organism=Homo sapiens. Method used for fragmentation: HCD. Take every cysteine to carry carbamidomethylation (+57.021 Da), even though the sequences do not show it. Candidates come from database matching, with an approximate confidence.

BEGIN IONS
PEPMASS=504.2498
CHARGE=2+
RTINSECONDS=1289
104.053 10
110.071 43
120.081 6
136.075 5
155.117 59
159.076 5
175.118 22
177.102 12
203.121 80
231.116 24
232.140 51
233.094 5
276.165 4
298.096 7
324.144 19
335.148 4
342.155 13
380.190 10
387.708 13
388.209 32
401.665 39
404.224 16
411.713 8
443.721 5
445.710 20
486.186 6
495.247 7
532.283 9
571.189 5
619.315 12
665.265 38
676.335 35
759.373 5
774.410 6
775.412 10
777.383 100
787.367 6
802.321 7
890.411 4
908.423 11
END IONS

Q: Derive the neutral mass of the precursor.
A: Mass (neutral) 1006.485 Da, computed as (m/z − 1.00728) × 2.

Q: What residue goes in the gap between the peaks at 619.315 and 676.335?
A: Gap 57.020: glycine (G), residue mass 57.021.

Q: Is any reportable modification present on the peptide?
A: No, there is none to report.

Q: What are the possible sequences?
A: VMTGSQGATR, probability 0.99

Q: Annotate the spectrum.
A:
* 104.053 = Imm-M
* 159.076 = int TG
* 175.118 = y1
* 203.121 = a2
* 231.116 = b2
* 233.094 = int MT
* 276.165 = y2
* 380.190 = y8-H2O++
* 404.224 = y4
* 445.710 = y9-H2O++
* 495.247 = parent-H2O++
* 532.283 = y5
* 619.315 = y6
* 676.335 = y7
* 759.373 = y8-H2O
* 777.383 = y8
* 890.411 = y9-H2O
* 908.423 = y9

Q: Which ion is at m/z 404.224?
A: The ion observed at m/z 404.224 is y4. It represents the last 4 residues (GATR), charge 1+.

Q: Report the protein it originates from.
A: Nucleolar complex protein 4 homolog (NOC4L, Q9BVI4), residues 77 to 86.